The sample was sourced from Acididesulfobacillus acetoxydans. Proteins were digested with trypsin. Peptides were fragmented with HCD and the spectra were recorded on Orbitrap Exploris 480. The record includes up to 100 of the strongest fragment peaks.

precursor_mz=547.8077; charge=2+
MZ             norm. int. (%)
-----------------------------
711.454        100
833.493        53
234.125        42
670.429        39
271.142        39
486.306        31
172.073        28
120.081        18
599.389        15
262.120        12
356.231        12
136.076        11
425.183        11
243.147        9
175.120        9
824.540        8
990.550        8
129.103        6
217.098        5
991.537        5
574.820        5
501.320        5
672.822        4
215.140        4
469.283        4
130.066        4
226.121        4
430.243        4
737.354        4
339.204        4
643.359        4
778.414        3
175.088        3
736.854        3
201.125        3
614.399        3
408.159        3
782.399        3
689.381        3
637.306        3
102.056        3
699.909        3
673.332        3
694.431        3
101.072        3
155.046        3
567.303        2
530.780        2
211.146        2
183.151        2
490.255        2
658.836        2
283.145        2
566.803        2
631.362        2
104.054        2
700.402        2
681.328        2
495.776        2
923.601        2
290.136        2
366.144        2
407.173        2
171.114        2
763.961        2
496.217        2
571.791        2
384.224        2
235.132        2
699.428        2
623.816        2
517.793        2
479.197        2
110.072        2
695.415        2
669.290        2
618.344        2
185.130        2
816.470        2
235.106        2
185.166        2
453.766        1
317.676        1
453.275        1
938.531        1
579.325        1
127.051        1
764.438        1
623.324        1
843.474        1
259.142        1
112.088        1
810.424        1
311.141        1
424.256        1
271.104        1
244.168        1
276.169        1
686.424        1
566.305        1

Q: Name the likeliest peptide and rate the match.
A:
1. NFYALPITR, probability 99%

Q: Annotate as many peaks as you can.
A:
112.088,imm(R-NH3)
120.081,imm(F)
136.076,imm(Y)
175.120,y1+
234.125,a2+
259.142,y2-NH3+
262.120,b2+
276.169,y2+
407.173,b3-H2O+
408.159,b3-NH3+
425.183,b3+
469.283,y4-NH3+
479.197,b4-NH3+
486.306,y4+
496.217,b4+
599.389,y5+
670.429,y6+
816.470,y7-NH3+
833.493,y7+
Probably mixed in: GNVIPIVNLR/2 at m/z 547.84, with b2+ 172.073, b3+ 271.142, b4+ 384.224, y4+ 501.320, y5+ 614.399, y6+ 711.454, y7+ 824.540